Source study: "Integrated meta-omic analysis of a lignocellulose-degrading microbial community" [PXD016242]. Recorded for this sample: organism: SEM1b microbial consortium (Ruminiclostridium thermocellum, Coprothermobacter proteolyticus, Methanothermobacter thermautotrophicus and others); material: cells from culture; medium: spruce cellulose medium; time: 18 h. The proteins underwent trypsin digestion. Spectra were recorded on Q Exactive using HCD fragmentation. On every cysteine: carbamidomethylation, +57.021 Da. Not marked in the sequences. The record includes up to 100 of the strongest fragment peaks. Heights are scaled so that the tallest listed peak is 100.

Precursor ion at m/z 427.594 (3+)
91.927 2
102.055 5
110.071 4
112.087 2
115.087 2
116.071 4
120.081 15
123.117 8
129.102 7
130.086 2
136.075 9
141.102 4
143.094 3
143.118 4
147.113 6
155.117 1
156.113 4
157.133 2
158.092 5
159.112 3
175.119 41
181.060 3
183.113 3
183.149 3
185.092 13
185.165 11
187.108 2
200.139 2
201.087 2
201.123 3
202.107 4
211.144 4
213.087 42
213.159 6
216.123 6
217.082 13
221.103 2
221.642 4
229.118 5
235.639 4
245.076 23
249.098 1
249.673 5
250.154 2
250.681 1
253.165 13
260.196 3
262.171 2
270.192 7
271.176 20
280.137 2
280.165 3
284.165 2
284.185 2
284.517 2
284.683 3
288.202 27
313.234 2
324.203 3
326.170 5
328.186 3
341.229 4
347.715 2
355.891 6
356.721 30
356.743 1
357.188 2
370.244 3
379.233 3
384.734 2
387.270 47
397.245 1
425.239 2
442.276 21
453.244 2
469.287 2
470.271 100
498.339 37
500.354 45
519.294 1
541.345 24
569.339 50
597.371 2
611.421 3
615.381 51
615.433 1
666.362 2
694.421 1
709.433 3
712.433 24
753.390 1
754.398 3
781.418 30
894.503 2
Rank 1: LRAEVPDIVLR (0.99)
Calculated mass: 1279.7612 Da
Matched intensity: 73%
Bonds covered: 9 of 10
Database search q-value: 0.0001
Protein match: Ribosomal protein uS12 methylthiotransferase RimO (rimO, A3DDZ7)
Residues: 296-306
Organism: Acetivibrio thermocellus
Order taken from the database: L1-R2
Peak assignments:
175.119  y1
288.202  y2
387.270  y3
500.354  y4
250.681  y4^2
615.381  y5
712.433  y6
356.721  y6^2
270.192  b2
341.229  b3
470.271  b4
235.639  b4^2
569.339  b5
781.418  b7
894.503  b8
158.092  y1-NH3
271.176  y2-NH3
370.244  y3-NH3
597.371  y5-H2O
694.421  y6-H2O
347.715  y6-H2O^2
253.165  b2-NH3
324.203  b3-NH3
453.244  b4-NH3
313.234  a3
442.276  a4
541.345  a5
185.092  internal PD-CO
185.165  internal IV-CO
201.087  internal AE
201.123  internal EV-CO
213.087  internal PD
213.159  internal IV
229.118  internal EV
326.170  internal EVP
328.186  internal DIV
357.188  internal RAE
425.239  internal VPDI
102.055  imm. E
112.087  imm. R-NH3